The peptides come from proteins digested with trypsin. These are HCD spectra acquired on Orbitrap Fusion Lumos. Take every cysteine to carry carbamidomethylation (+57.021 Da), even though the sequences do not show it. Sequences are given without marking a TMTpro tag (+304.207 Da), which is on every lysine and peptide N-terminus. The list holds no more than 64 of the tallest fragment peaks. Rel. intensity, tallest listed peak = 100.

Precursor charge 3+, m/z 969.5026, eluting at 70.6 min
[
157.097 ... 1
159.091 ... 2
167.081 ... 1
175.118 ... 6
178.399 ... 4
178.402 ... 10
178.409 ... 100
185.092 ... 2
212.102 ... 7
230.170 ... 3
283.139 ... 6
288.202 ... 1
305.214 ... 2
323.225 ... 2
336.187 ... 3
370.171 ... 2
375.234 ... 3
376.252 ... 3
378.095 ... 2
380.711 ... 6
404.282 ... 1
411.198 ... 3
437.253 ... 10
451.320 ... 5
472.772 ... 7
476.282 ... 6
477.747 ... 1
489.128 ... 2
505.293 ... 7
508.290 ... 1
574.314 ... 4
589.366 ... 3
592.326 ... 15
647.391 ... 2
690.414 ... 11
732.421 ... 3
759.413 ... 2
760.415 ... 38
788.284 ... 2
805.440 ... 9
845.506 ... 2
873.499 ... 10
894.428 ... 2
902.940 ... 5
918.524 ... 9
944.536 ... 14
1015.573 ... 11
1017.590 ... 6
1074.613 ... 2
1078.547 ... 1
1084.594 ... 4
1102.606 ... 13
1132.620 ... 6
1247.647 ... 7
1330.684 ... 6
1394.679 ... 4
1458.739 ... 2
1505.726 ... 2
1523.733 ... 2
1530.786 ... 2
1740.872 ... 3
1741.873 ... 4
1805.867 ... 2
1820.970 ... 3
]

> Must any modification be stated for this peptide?
Yes, the peptide carries oxidation on M14.

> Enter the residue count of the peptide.
Its length is 25 residues.

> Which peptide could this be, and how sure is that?
AESPALAASPNAQM[+15.9949]DDVIDTLTSLR, highly likely

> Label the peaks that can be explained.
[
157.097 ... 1 int SP-CO
159.091 ... 2 n/a
167.081 ... 1 int SP-H2O
175.118 ... 6 y1+
178.399 ... 4 n/a
178.402 ... 10 n/a
178.409 ... 100 n/a
185.092 ... 2 int SP
212.102 ... 7 int PN
230.170 ... 3 n/a
283.139 ... 6 int PNA
288.202 ... 1 y2+
305.214 ... 2 intact tag
323.225 ... 2 n/a
336.187 ... 3 n/a
370.171 ... 2 int ASPN
375.234 ... 3 y3+
376.252 ... 3 b1+
378.095 ... 2 int M[+15.9949]DD
380.711 ... 6 n/a
404.282 ... 1 n/a
411.198 ... 3 int PNAQ
437.253 ... 10 n/a
451.320 ... 5 n/a
472.772 ... 7 n/a
476.282 ... 6 y4+
477.747 ... 1 n/a
489.128 ... 2 n/a
505.293 ... 7 b2+
508.290 ... 1 n/a
574.314 ... 4 b3-H2O+
589.366 ... 3 y5+
592.326 ... 15 b3+
647.391 ... 2 n/a
690.414 ... 11 y6+
732.421 ... 3 a5+
759.413 ... 2 n/a
760.415 ... 38 b5+
788.284 ... 2 n/a
805.440 ... 9 y7+
845.506 ... 2 a6+
873.499 ... 10 b6+
894.428 ... 2 y16-NH3++
902.940 ... 5 y16++
918.524 ... 9 y8+
944.536 ... 14 b7+
1015.573 ... 11 b8+
1017.590 ... 6 y9+
1074.613 ... 2 a9+
1078.547 ... 1 n/a
1084.594 ... 4 b9-H2O+
1102.606 ... 13 b9+
1132.620 ... 6 y10+
1247.647 ... 7 y11+
1330.684 ... 6 y12-CH4SO+
1394.679 ... 4 y12+
1458.739 ... 2 y13-CH4SO+
1505.726 ... 2 y13-NH3+
1523.733 ... 2 n/a
1530.786 ... 2 n/a
1740.872 ... 3 y16-CH4SO+
1741.873 ... 4 y16-CH4SO+ isotope
1805.867 ... 2 n/a
1820.970 ... 3 n/a
]

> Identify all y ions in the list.
y1, y2, y3, y4, y5, y6, y7, y8, y9, y10, y11, y12 and y16.

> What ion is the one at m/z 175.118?
m/z 175.118 is due to y1+, that is, the last residue (R), charge 1+.